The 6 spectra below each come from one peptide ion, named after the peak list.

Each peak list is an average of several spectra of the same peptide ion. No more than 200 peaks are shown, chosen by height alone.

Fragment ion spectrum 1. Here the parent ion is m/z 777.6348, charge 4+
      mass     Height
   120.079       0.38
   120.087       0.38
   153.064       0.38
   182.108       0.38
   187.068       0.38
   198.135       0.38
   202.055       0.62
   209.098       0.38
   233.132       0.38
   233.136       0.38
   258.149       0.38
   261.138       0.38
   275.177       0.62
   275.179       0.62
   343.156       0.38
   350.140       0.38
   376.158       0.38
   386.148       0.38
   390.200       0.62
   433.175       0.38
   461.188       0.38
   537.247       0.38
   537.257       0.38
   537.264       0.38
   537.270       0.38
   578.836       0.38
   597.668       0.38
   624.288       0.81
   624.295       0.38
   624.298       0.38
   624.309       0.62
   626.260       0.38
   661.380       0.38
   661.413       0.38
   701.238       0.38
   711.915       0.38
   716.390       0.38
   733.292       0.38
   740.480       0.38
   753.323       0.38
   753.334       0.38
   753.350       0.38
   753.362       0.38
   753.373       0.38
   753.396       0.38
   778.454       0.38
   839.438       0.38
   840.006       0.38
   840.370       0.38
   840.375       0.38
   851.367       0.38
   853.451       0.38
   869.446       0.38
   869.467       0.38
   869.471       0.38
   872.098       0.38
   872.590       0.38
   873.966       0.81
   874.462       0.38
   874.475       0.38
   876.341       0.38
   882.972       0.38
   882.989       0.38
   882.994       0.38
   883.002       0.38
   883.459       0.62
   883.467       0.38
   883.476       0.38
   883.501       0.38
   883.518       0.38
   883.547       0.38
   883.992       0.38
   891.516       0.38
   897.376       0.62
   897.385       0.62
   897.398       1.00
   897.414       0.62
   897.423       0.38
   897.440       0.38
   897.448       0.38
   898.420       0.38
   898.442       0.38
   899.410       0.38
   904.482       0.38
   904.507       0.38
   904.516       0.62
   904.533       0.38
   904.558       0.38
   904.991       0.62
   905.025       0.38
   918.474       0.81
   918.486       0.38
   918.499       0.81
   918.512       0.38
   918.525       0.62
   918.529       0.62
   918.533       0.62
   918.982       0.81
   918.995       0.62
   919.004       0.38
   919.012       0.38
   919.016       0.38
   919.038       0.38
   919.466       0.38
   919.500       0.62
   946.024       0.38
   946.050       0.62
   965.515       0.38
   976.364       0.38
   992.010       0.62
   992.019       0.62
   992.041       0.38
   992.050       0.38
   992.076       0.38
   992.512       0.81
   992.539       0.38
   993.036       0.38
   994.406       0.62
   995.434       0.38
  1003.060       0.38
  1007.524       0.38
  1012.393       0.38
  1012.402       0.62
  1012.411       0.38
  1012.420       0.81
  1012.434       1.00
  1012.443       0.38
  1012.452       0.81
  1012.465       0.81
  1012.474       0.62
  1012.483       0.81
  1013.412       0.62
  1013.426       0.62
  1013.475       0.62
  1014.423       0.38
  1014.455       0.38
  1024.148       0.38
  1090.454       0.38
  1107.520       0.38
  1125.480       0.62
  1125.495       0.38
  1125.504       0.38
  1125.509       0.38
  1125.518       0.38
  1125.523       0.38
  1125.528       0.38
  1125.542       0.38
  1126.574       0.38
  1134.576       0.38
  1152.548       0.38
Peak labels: y3 +GAK at 275.18, y4 +D at 390.20, y5 +F at 537.26, y6 +S at 624.30, y7 +E at 753.33, y8 +S at 840.38, y9 +G at 897.40, y10 +D at 1012.42, y11 +I at 1125.48, b14++ at 661.38, b18++ at 839.44, b19++ +S at 882.97, b20++ +A at 918.50, b21++ +M[Oxidation] at 992.01, b24++ +IDG at 1134.58, y3-NH3 at 258.15, y10-H2O at 994.41, y11-H2O at 1107.52, b19-H2O++ at 873.97, b24-H2O++ at 1125.54, internal-GLGD at 343.16, internal-M[Oxidation]ID at 376.16, internal-M[Oxidation]IDG at 433.18, immonium F at 120.08, b19-H2O++ M+1 at 874.46, b19-H2O++ M+1 at 874.48
Proposed peptide: AGLGDLRGLAAGLRGQNGSAM[Oxidation]IDGSESFDGAK, probability 90%
Share of listed intensity explained: 19%

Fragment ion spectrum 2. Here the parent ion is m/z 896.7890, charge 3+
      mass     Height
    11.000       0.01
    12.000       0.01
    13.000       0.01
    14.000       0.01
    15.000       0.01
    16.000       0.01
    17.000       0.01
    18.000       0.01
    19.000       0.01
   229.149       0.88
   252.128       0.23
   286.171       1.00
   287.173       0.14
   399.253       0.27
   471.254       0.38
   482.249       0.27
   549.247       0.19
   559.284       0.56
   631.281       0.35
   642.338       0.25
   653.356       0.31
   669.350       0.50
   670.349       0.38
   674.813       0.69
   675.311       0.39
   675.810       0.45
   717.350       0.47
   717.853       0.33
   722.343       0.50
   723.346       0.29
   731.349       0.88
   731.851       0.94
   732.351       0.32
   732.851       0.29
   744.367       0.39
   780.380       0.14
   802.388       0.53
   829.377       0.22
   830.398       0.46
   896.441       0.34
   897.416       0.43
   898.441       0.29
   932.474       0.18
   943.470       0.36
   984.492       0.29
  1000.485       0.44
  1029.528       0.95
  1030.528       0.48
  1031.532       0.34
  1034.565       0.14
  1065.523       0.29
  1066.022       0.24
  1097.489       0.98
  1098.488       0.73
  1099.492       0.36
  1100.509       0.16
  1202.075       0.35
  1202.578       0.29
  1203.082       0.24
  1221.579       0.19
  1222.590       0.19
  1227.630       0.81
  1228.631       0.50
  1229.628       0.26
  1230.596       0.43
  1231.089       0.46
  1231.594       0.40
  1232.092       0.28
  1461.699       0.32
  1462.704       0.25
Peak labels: y2 +PL at 229.15, y3 +G at 286.17, y4 +I at 399.25, y5 +C[Carbamidomethyl] at 559.28, y6 +Y at 722.34, y8 +PI at 932.47, y9 +P at 1029.53, y11 +PT at 1227.63, b7 at 642.34, b11 at 1097.49, b11++ at 549.25, b14++ +PPG at 674.81, b15 +L at 1461.70, b15++ at 731.35, b17++ +PT at 830.40, b21++ at 1065.52, b23++ +C[Carbamidomethyl]I at 1202.08, b24++ +G at 1230.60, b5-H2O at 482.25, b24-H2O++ at 1221.58, internal-PPG at 252.13, internal-PPIY at 471.25, internal-PPIYC[Carbamidomethyl] at 631.28, internal-PTPPIY at 669.35, internal-PPIYC[Carbamidomethyl]I at 744.37, y3 M+1 at 287.17, internal-PTPPIY M+1 at 670.35, b14++ M+1 at 675.31, b14++ M+2 at 675.81, y6 M+1 at 723.35, b15++ M+1 at 731.85, b15++ M+2 at 732.35, b15++ M+3 at 732.85, y9 M+1 at 1030.53, y9 M+2 at 1031.53, b21++ M+1 at 1066.02, b11 M+1 at 1098.49, b11 M+2 at 1099.49, b11 M+3 at 1100.51, b23++ M+1 at 1202.58, b23++ M+2 at 1203.08, y11 M+1 at 1228.63, y11 M+2 at 1229.63, b24++ M+1 at 1231.09, b24++ M+2 at 1231.59, b24++ M+3 at 1232.09, b15 M+1 at 1462.70
Proposed peptide: AVETVAAGHC[Carbamidomethyl]TPPGLPTPPIYC[Carbamidomethyl]IGPL, probability 90%
Share of listed intensity explained: 82%

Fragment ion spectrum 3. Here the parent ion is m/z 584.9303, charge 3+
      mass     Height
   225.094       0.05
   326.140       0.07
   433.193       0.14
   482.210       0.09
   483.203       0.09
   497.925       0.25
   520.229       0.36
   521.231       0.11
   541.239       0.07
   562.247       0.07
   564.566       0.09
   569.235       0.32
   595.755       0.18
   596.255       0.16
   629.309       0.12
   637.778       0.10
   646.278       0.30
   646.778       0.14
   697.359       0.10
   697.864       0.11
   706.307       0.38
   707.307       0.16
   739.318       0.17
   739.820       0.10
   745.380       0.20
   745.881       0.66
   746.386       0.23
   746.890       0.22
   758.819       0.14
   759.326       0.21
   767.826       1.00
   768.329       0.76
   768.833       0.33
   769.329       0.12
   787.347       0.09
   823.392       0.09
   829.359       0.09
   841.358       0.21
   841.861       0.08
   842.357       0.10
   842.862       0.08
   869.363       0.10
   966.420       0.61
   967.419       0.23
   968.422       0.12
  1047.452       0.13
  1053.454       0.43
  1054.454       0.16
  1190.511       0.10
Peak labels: y3 +EER at 433.19, y4 +S at 520.23, y5 +W at 706.31, y6 +Y at 869.36, y7 +P at 966.42, y8 +S at 1053.45, y9 +H at 1190.51, y9++ at 595.76, y10++ +T at 646.28, y11++ +W at 739.32, y12++ +G at 767.83, y13++ +F at 841.36, b7 at 787.35, b9 +PY at 1047.45, y12-H2O++ at 758.82, y12-NH3++ at 759.33, internal-HS at 225.09, internal-THS at 326.14, internal-GWTH at 482.21, y4 M+1 at 521.23, y9++ M+1 at 596.26, y10++ M+1 at 646.78, y5 M+1 at 707.31, y11++ M+1 at 739.82, y12++ M+1 at 768.33, y12++ M+2 at 768.83, y12++ M+3 at 769.33, y13++ M+1 at 841.86, y13++ M+2 at 842.36, y13++ M+3 at 842.86, y7 M+1 at 967.42, y7 M+2 at 968.42, y8 M+1 at 1054.45
Proposed peptide: AFGWTHSPYWSEER, probability 99%
Share of listed intensity explained: 72%

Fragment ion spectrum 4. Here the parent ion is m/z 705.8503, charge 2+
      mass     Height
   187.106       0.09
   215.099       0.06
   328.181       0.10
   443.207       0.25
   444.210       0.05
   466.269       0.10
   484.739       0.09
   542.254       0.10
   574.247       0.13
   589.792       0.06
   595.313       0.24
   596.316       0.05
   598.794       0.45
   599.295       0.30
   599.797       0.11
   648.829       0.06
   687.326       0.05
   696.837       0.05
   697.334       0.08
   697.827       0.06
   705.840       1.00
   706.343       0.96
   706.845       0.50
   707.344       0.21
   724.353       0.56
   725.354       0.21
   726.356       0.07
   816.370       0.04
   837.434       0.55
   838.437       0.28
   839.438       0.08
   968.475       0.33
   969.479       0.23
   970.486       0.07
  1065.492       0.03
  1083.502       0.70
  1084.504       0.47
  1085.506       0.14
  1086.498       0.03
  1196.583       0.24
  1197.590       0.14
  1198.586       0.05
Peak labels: y3 +YKR at 466.27, y4 +E at 595.31, y5 +E at 724.35, y6 +L at 837.43, y7 +M at 968.48, y7++ at 484.74, y8 +D at 1083.50, y8++ at 542.25, y9 +I at 1196.58, y9++ at 598.79, b2 +DV at 215.10, b3 +I at 328.18, b4 +D at 443.21, b5 +M at 574.25, b6 +L at 687.33, b7 +E at 816.37, y8-H2O at 1065.49, y9-H2O++ at 589.79, a2 at 187.11, precursor-H2O++ at 696.84, precursor-NH3++ at 697.33, precursor++ at 705.84, b4 M+1 at 444.21, y4 M+1 at 596.32, y9++ M+1 at 599.30, y9++ M+2 at 599.80, precursor-NH3++ M+1 at 697.83, precursor++ M+1 at 706.34, precursor++ M+2 at 706.85, precursor++ M+3 at 707.34, y5 M+1 at 725.35, y5 M+2 at 726.36, y6 M+1 at 838.44, y6 M+2 at 839.44, y7 M+1 at 969.48, y7 M+2 at 970.49, y8 M+1 at 1084.50, y8 M+2 at 1085.51, y8 M+3 at 1086.50, y9 M+1 at 1197.59, y9 M+2 at 1198.59
Proposed peptide: DVIDMLEEYKR, probability 99%
Share of listed intensity explained: 99%

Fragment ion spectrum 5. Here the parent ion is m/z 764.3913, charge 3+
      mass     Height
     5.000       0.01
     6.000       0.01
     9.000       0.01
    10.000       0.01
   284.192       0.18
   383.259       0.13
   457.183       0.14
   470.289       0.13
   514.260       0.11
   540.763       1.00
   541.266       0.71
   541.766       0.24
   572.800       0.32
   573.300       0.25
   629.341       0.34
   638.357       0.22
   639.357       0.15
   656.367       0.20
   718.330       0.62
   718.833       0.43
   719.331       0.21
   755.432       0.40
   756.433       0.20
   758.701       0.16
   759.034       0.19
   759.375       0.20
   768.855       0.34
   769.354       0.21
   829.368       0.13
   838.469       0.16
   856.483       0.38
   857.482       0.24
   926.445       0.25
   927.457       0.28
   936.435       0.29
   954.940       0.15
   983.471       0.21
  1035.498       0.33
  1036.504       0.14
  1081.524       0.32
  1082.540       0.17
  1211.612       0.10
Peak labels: y4 at 514.26, y8 at 926.45, y9 +G at 983.47, y10++ +P at 540.76, y13++ +PEE at 718.33, y14++ +T at 768.86, y17++ +SWV at 954.94, b3 +AVI at 284.19, b4 +V at 383.26, b5 +S at 470.29, b6 +W at 656.37, b7 +V at 755.43, b8 +T at 856.48, b11 +PEE at 1211.61, b6-H2O at 638.36, b8-H2O at 838.47, precursor-NH3+++ at 758.70, internal-TPEE at 457.18, y10++ M+1 at 541.27, y10++ M+2 at 541.77, b6-H2O M+1 at 639.36, y13++ M+1 at 718.83, y13++ M+2 at 719.33, b7 M+1 at 756.43, precursor-NH3+++ M+1 at 759.03, precursor-NH3+++ M+2 at 759.38, y14++ M+1 at 769.35, b8 M+1 at 857.48, y8 M+1 at 927.46
Proposed peptide: AVIVSWVTPEEPGPSEVFYGK, probability 99%
Share of listed intensity explained: 77%

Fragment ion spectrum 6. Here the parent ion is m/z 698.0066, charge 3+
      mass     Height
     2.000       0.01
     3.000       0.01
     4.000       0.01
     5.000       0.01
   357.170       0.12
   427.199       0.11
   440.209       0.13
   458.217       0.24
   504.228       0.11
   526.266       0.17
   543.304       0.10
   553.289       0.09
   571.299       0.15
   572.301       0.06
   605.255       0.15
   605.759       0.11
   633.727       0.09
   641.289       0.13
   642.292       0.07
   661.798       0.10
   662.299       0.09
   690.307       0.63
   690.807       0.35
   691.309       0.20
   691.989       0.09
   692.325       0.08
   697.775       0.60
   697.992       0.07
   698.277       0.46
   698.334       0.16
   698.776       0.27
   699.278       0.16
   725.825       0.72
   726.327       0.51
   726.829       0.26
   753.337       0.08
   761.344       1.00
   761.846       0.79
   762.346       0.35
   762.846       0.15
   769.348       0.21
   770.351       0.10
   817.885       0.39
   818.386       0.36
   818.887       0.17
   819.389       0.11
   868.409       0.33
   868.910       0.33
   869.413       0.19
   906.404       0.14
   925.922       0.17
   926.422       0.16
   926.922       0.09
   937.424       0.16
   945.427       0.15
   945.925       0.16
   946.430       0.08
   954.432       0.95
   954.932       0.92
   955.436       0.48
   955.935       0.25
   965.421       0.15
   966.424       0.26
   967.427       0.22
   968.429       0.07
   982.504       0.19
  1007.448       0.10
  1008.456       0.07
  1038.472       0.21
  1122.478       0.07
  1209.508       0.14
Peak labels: y3 +HDR at 427.20, y4 +V at 526.27, y5 +D at 641.29, y6 +Q at 769.35, y7 +H at 906.40, y8 +T at 1007.45, y8++ at 504.23, y9 +D at 1122.48, y10 +S at 1209.51, y10++ at 605.26, y11++ +L at 661.80, y12++ +G at 690.31, y13++ +A at 725.83, y14++ +A at 761.34, y15++ +L at 817.89, y16++ +T at 868.41, y17++ +D at 925.92, y18++ +G at 954.43, b4 at 357.17, b5 +T at 458.22, b6 +L at 571.30, y18-H2O++ at 945.43, b5-H2O at 440.21, b6-H2O at 553.29, a6 at 543.30, precursor-H2O+++ at 691.99, precursor+++ at 697.99, b6 M+1 at 572.30, y10++ M+1 at 605.76, y5 M+1 at 642.29, y11++ M+1 at 662.30, y12++ M+1 at 690.81, y12++ M+2 at 691.31, precursor-H2O+++ M+1 at 692.33, precursor+++ M+1 at 698.33, y13++ M+1 at 726.33, y13++ M+2 at 726.83, y14++ M+1 at 761.85, y14++ M+2 at 762.35, y14++ M+3 at 762.85, y6 M+1 at 770.35, y15++ M+1 at 818.39, y15++ M+2 at 818.89, y15++ M+3 at 819.39, y16++ M+1 at 868.91, y16++ M+2 at 869.41, y17++ M+1 at 926.42, y17++ M+2 at 926.92, y18-H2O++ M+1 at 945.93, y18-H2O++ M+2 at 946.43, y18++ M+1 at 954.93, y18++ M+2 at 955.44, y18++ M+3 at 955.94, y8 M+1 at 1008.46
Proposed peptide: ALGDTLAAGLSDTHQDVHDR, probability 99%
Share of listed intensity explained: 82%

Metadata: The specimen is from Zea mays. Frag. method: CID.